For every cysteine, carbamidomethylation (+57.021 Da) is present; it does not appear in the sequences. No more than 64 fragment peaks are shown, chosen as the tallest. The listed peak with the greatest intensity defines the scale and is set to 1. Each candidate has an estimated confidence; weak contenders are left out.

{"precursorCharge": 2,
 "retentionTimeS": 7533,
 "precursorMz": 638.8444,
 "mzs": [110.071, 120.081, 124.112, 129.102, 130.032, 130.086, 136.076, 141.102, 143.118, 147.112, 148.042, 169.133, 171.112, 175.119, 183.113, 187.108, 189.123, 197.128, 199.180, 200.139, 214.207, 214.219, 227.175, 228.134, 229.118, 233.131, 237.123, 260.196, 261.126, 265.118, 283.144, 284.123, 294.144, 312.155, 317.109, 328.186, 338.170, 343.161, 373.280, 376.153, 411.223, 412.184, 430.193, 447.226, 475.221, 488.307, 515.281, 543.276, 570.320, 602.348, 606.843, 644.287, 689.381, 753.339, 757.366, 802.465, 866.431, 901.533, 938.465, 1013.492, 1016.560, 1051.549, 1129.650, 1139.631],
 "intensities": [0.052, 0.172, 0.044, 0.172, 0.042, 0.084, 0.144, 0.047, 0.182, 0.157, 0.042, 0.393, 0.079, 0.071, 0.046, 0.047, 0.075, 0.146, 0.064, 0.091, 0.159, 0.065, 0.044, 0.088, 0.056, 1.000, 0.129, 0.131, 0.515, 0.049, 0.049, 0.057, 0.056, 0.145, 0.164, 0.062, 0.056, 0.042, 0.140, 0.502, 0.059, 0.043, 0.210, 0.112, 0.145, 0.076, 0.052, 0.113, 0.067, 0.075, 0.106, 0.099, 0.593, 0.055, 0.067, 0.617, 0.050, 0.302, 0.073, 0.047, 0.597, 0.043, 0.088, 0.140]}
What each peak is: 129.10 y_1-H2O | 130.09 y_1-NH3 | 147.11 y_1 | 197.13 b_2-CH4SO | 199.18 int. LL-CO | 227.18 int. LL | 229.12 int. LD | 233.13 a_2 | 260.20 y_2 | 261.13 b_2 | 312.16 b_3-CH4SO | 317.11 int. SND | 328.19 int. LDV | 343.16 int. NDL | 373.28 y_3 | 376.15 b_3 | 411.22 b_4-CH4SO | 430.19 int. ISND | 447.23 a_4 | 475.22 b_4 | 488.31 y_4 | 602.35 y_5 | 606.84 prec-CH4SO 2+ | 689.38 y_6 | 802.47 y_7 | 901.53 y_8 | 1016.56 y_9 | 1129.65 y_10
Hits:
- M[Oxidation]LDVISNDLLK - 99%
Modifications: oxidation on M1
Formula: C55H97N13O19S
Monoisotopic mass: 1275.6744 Da
Precursor error: -0.2 ppm
Intensity explained: 67%
Bonds covered: 10 of 10
Order taken from the database: none

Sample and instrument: Recorded for this sample: organism: microbial mat metagenome (Epsilon- and Gammaproteobacteria); material: filamentous microbial biofilm; setting: shallow-water marine gas vent, about 3 m depth; extract: total protein, Laemmli buffer and urea, in-gel trypsin digest; method: label-free nanoLC-MS/MS, C18, Q Exactive HF, data-dependent acquisition. Digested with trypsin.